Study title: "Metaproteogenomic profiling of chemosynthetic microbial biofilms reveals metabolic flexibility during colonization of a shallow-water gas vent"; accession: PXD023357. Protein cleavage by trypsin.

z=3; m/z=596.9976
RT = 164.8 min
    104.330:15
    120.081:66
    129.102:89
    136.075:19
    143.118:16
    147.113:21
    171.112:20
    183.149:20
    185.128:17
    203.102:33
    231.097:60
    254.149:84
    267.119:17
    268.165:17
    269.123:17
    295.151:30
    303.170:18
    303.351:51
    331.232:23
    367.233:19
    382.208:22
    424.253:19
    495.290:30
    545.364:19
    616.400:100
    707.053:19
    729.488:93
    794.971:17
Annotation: {"129.102": "y1-H2O", "147.113": "y1", "203.102": "a2", "231.097": "b2", "331.232": "y3", "545.364": "y5", "616.400": "y6", "729.488": "y7"}
Best candidate: TEETMALNGLIATILAK
Chance of being right: 90%
Close rivals: none
Mods: none; Precursor mass error: +0.4 ppm; Bond coverage: 6 of 16; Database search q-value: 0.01; Observed mass: 1787.971 Da; Stretches of unproven order: T1-E2, E3-L10, T13-I14, L15-A16